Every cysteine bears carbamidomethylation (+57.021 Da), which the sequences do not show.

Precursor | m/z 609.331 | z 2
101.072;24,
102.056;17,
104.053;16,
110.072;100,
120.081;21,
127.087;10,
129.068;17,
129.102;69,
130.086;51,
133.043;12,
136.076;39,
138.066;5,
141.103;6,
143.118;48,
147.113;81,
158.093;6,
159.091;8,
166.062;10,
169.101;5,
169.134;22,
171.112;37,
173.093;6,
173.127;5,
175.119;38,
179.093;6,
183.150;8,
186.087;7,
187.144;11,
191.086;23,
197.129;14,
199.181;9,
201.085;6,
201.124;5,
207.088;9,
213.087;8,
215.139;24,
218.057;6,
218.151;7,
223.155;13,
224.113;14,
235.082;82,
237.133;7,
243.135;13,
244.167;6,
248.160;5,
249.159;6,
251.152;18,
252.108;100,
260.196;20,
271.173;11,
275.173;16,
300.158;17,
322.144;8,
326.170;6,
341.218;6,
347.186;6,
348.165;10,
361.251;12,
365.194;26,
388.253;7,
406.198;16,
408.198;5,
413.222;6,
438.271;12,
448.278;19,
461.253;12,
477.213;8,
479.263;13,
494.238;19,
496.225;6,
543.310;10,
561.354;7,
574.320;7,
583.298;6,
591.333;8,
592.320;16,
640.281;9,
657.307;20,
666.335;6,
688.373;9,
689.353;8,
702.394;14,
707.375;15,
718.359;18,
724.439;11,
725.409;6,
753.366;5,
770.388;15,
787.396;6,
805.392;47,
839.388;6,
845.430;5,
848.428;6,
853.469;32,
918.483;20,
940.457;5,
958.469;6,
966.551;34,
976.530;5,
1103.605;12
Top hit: NHLEYLSTLK
Match probability: 0.99
Other contenders: -
Modifications: none | Chemical formula: C55H88N14O17 | Intensity explained: 56% | Backbone bonds with an ion: 9 of 9 | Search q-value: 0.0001 | Measured neutral mass: 1216.647 Da | Order not fixed by the main ion series: none
Peak identities: immonium E at 102.06 | immonium H at 110.07 | y1-H2O at 129.10 | y1-NH3 at 130.09 | immonium Y at 136.08 | y1 at 147.11 | int(LS-CO) at 173.13 | int(TL-CO) at 187.14 | int(TL-H2O) at 197.13 | int(LS) at 201.12 | int(TL) at 215.14 | int(HL-CO) at 223.16 | a2 at 224.11 | b2-NH3 at 235.08 | int(LE) at 243.14 | int(HL) at 251.15 | b2 at 252.11 | y2 at 260.20 | b3-H2O at 347.19 | b3-NH3 at 348.17 | y3 at 361.25 | b3 at 365.19 | int(LEY) at 406.20 | y4 at 448.28 | b4-NH3 at 477.21 | b4 at 494.24 | y9-H2O(2+) at 543.31 | y5 at 561.35 | b5-NH3 at 640.28 | b5 at 657.31 | b6-NH3 at 753.37 | b6 at 770.39 | y7 at 853.47 | b8-H2O at 940.46 | b8 at 958.47 | y8 at 966.55 | y9 at 1103.61

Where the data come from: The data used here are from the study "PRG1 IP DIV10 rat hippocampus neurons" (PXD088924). The sample comes from Rattus norvegicus. The sample: material: primary hippocampal neurons, immunoprecipitate; time: 10 days in vitro. Peptides were generated by digestion with trypsin. Measured on Q Exactive HF-X. Note that fragments of known charge are reported as if singly charged.